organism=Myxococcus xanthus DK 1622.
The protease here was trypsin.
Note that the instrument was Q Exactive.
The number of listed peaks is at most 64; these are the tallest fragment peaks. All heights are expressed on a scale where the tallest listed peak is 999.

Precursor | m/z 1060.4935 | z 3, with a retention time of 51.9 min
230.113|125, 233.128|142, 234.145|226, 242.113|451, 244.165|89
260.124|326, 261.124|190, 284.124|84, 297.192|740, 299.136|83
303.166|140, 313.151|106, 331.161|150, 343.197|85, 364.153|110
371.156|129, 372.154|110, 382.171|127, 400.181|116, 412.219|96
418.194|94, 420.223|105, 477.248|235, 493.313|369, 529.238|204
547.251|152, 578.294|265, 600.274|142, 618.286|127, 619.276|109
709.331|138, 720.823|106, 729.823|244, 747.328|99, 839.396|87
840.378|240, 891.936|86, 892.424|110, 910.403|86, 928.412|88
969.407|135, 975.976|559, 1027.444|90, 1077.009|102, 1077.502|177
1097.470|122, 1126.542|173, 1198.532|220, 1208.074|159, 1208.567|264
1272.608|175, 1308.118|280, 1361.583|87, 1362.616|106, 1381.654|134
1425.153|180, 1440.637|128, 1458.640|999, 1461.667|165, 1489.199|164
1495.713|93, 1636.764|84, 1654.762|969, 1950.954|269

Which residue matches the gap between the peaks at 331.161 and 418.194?
Measured gap 87.033 versus residue mass 87.032: a match to serine (S).

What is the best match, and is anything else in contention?
1. TTGASFAEYVSDPAKPVPYTQEMMTGWSK 0.99

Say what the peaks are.
- internal-TQ, 230.113
- internal-PY-CO, 233.128
- y(2), 234.145
- b(3)-H2O, 242.113
- b(3), 260.124
- internal-PY, 261.124
- internal-DPA, 284.124
- internal-PAK, 297.192
- a(4), 303.166
- b(4)-H2O, 313.151
- b(4), 331.161
- internal-AEY, 364.153
- internal-SDPA, 371.156
- b(5)-H2O, 400.181
- internal-DPAK, 412.219
- b(5), 418.194
- y(3), 420.223
- y(4), 477.248
- internal-PAKPV, 493.313
- b(6)-H2O, 547.251
- y(5), 578.294
- b(7)-H2O, 618.286
- internal-PYTQE, 619.276
- y(6), 709.331
- y(12)-H2O²⁺, 720.823
- y(12)²⁺, 729.823
- b(8)-H2O, 747.328
- y(7), 840.378
- y(15)²⁺, 891.936
- b(9)-H2O, 910.403
- b(9), 928.412
- y(8), 969.407
- y(17)²⁺, 975.976
- y(19)²⁺, 1077.009
- y(19)²⁺+i, 1077.502
- y(9), 1097.470
- y(20)²⁺, 1126.542
- y(10), 1198.532
- y(21)²⁺, 1208.074
- y(21)²⁺+i, 1208.567
- y(22)²⁺, 1272.608
- y(23)²⁺, 1308.118
- y(11), 1361.583
- y(24)²⁺, 1381.654
- y(25)²⁺, 1425.153
- y(12)-H2O, 1440.637
- y(12), 1458.640
- y(27)²⁺, 1489.199
- y(14)-H2O, 1636.764
- y(14), 1654.762
- y(17), 1950.954

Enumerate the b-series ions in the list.
b3, b4, b5 and b9.

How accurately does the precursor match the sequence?
The deviation from the calculated m/z of 1060.4949 is -1.3 ppm.

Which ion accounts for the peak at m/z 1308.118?
m/z 1308.118 = y(23)²⁺; the last 23 residues (AEYVSDPAKPVPYTQEMMTGWSK), charge 2+.